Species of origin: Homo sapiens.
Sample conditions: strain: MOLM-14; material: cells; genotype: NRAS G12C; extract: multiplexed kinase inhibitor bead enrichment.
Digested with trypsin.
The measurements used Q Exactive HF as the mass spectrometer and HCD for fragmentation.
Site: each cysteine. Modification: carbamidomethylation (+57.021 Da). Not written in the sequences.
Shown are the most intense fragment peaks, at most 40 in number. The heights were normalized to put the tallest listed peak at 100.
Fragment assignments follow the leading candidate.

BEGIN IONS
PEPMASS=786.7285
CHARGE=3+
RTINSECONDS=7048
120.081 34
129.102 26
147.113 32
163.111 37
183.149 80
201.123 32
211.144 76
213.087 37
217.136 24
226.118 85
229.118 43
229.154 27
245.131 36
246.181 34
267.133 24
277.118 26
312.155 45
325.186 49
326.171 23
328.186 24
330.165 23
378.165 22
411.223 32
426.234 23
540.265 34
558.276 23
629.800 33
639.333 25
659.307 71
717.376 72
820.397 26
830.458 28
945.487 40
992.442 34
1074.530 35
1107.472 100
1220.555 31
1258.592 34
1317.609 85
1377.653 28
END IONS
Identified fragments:
147.11,y1
246.18,y2
717.38,y7
830.46,y8
945.49,y9
1074.53,y10
1377.65,y12
330.17,b3
558.28,b5
129.10,y1-18
229.15,y2-17
1258.59,y11-18
629.80,y11-18(2+)
213.09,b2-18
312.16,b3-18
411.22,b4-18
540.27,b5-18
639.33,b6-18
325.19,internal VPQ
326.17,internal EVP
328.19,internal VVE
426.23,internal PQVT
Suggested sequence: ETVVEVPQVTW(ox)EDIGGLEDVK
Assignment confidence: 40%
Next best: another sequence or form - 60%